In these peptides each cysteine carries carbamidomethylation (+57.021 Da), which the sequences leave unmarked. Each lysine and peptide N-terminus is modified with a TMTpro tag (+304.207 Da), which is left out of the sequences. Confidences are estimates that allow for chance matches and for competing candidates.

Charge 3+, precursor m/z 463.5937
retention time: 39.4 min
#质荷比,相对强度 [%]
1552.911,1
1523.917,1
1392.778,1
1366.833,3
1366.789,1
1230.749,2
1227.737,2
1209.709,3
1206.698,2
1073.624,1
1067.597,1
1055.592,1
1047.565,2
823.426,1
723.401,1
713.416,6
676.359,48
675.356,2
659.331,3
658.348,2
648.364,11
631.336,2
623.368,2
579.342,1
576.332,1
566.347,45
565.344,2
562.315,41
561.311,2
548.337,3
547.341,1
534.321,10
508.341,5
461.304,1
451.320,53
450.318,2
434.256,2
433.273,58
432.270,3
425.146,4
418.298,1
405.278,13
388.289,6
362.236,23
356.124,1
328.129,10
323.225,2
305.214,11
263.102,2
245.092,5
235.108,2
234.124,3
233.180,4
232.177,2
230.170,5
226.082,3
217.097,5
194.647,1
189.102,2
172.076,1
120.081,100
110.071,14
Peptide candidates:
#1 GAENFDK (99%)
Modifications: only the fixed ones | Theoretical neutral mass: 1387.7593 Da | Mass error: -0.0 ppm | Explained intensity: 78% | Bonds covered: 6 of 6 | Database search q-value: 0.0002 | Protein: Protein kinase C alpha type (Prkca, P05696) | Measured neutral mass: 1387.759 Da
Peak assignments:
ion	m/z
immonium F	120.081
b(2)	433.273
y(1)	451.320
b(4)	676.359
y(2)	566.347
b(3)	562.315
b(1)	362.236
a(2)	405.278
tag ion	305.214
a(4)	648.364
a(3)	534.321
y(3)	713.416
y(2)-H2O	548.337
b(4)-NH3	659.331
b(4)-H2O	658.348
internal FD-CO	235.108
internal FD	263.102
b(5)	823.426

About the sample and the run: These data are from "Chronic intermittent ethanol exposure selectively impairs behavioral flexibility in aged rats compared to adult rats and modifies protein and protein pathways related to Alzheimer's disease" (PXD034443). The sample derives from Rattus norvegicus. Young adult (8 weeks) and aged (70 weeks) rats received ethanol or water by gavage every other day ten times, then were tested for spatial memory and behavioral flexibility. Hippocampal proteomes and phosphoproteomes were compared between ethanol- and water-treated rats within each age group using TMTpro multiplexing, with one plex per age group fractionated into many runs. Recorded for this sample: material: hippocampus; time: aged (70 weeks old at start); tmt mix: ethanol gavage and water gavage rats; fraction: 21. The proteins had been digested by trypsin. Analysis was carried out on Q Exactive HF.